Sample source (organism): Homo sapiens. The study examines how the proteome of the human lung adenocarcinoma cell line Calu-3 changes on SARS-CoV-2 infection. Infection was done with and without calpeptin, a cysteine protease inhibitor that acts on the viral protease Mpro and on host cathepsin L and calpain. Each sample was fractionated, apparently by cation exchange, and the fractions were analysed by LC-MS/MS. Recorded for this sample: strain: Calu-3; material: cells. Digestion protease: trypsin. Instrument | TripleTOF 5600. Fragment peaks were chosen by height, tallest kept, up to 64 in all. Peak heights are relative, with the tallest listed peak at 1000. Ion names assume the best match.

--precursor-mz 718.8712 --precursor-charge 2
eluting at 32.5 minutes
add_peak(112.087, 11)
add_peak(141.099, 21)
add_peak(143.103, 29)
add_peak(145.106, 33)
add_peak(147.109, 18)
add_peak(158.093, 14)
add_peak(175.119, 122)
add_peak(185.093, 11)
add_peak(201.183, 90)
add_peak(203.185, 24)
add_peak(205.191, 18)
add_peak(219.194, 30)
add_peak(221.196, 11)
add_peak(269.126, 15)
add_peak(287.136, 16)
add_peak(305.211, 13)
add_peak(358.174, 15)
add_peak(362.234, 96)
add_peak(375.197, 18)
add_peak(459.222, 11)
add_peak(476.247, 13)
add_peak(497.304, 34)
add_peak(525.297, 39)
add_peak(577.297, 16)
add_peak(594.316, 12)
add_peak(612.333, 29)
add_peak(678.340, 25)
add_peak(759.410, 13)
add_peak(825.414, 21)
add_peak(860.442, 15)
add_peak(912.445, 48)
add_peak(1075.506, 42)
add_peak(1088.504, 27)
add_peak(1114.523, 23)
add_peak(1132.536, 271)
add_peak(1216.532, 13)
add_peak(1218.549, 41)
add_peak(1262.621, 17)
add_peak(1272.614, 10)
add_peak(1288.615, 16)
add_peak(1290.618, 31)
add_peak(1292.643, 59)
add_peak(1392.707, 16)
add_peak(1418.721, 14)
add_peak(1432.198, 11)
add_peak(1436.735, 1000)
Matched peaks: y1 +R (175.12), y3 +AE (375.20), y4 +T (476.25), y5 +T (577.30), y6 +T (678.34), y7 +F (825.41), y8 +S (912.45), y9 +Y (1075.51), b1 +(itraq8)-G (362.23), b2 +Y (525.30), b3 +S (612.33), b4 +F (759.41), b5 +T (860.44), b9 (1262.62), y1-NH3 (158.09), y2-NH3 (287.14), y3-NH3 (358.17), y4-NH3 (459.22), b3-H2O (594.32), a2 (497.30), prec (1436.74), immonium R-NH3 (112.09), intact tag (305.21)
Matches:
1. (itraq8)-GYSFTTTAER [0.99]
Formula: C56[13C]7H97N16[15N]O21 | Precursor mass error: +2.0 ppm